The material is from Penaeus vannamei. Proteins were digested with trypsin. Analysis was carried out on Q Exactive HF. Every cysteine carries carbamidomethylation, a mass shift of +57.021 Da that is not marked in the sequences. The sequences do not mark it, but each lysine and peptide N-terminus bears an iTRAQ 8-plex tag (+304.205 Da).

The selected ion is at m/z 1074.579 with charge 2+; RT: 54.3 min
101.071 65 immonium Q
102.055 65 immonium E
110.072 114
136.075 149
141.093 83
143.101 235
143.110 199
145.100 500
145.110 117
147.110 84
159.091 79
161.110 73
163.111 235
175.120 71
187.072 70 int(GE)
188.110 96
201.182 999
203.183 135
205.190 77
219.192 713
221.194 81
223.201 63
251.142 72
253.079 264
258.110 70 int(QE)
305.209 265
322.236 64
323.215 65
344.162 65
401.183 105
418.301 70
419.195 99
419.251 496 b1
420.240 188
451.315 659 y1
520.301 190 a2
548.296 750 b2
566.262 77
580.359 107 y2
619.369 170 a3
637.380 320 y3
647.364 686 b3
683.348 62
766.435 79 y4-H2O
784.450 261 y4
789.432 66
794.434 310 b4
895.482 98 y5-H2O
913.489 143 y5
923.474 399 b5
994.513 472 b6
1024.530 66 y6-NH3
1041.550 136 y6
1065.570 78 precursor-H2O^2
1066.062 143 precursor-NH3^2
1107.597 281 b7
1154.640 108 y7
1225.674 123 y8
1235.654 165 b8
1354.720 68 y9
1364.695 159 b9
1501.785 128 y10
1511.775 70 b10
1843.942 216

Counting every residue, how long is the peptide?
Residue count: 13.

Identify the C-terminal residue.
Lysine, K.

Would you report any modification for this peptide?
No, none to report.

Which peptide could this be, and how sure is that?
NEVFEALQEFGEK, probability 99%

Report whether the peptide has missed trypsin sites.
There are none.

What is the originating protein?
Putative spectrin beta chain, non-erythrocytic 2 isoform X1 (C7M84_022168, A0A423U7J3), residues 2468 to 2480 (other genes whose proteins hold it: 1).